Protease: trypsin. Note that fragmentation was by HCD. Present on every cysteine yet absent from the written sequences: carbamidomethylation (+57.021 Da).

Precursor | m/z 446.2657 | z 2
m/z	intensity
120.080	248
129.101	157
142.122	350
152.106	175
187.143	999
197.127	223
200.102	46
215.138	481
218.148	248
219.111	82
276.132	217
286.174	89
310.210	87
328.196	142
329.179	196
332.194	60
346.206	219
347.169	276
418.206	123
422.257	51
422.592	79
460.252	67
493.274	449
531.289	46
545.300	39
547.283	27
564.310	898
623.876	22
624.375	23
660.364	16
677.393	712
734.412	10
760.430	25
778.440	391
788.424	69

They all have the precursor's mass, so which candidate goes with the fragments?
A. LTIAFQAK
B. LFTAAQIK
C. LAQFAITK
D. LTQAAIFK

Which one? A, LTIAFQAK.

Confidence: very strong
Fragment assignments: {"120.08": "F immonium", "129.10": "y1-H2O", "187.14": "a2", "197.13": "b2-H2O", "200.10": "int. QA", "215.14": "b2", "218.15": "y2", "219.11": "int. AF", "276.13": "int. FQ", "286.17": "int. TIA", "310.21": "b3-H2O", "328.20": "y3-H2O", "329.18": "y3-NH3", "332.19": "int. IAF", "346.21": "y3", "347.17": "int. AFQ", "418.21": "int. AFQA", "460.25": "int. IAFQ", "493.27": "y4", "547.28": "y5-NH3", "564.31": "y5", "660.36": "y6-NH3", "677.39": "y6", "760.43": "y7-H2O", "778.44": "y7"}